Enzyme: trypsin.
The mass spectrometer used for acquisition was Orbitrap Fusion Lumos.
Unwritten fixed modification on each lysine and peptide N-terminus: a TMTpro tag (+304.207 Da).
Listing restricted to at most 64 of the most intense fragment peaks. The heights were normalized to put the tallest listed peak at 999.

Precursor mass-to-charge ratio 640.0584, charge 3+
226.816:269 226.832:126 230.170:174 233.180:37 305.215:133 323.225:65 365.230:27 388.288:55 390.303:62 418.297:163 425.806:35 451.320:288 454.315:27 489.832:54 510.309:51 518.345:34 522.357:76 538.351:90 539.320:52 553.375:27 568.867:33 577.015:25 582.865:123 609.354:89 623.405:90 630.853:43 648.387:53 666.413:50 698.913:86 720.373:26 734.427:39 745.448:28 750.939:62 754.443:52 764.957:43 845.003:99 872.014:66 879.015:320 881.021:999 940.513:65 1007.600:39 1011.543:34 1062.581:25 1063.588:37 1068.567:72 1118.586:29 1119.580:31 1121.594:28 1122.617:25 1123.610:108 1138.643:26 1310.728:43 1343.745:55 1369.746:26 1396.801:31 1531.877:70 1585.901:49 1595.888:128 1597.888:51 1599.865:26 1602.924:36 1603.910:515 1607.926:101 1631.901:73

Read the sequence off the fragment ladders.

The precursor m/z of 640.0584 at charge 3+ translates to a neutral mass of 1917.153 Da.

Start at 19.018 (water plus a proton) and follow the y series from the C-terminus:
y1 451.320: +432.302 = K(+304.21)
y2 522.357: +71.037 = A
y3 623.405: +101.048 = T
y4 754.443: +131.038 = M
y 940.513: +186.070 = possibly W, or A + D, or E + G
y 1011.543: +71.030 = A
y 1068.567: +57.024 = G
Remainder from the last y ion to MH+: 849.59 = possibly K(+304.21) + L/I, after taking off the terminal +304.21

b series, N-terminal residue first, counted from a proton (1.007):
b1 418.297: +417.290 = L/I with the terminal +304.21
b 1396.801: +978.504 = an unassigned stretch
Between the last b ion and the whole peptide (MH+ - H2O): 503.35 = possibly A + K(+304.21)

The complement of y 1068.567 lies 432.30 from b 418.297: K(+304.21)

Sequence with mass gaps: LKGA[186.070]MTAK. Mass does not tell L from I, so L stands for either.

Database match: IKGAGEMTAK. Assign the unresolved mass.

The gap of 186.070 is GE, calculated 186.064.
The peptide's calculated mass is 1917.154 Da.

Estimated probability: 0.99
Fragment ions: 305.22 is cleaved tag; 390.30 is a1; 418.30 is b1; 425.81 is b2(2+); 451.32 is y1; 454.32 is b3(2+); 489.83 is b4(2+); 518.35 is b5(2+); 522.36 is y2; 582.87 is b6(2+); 623.41 is y3; 648.39 is b7(2+); 698.91 is b8(2+); 734.43 is b9(2+); 750.94 is y9(2+); 754.44 is y4; 940.51 is y6; 1011.54 is y7; 1068.57 is y8; 1396.80 is b8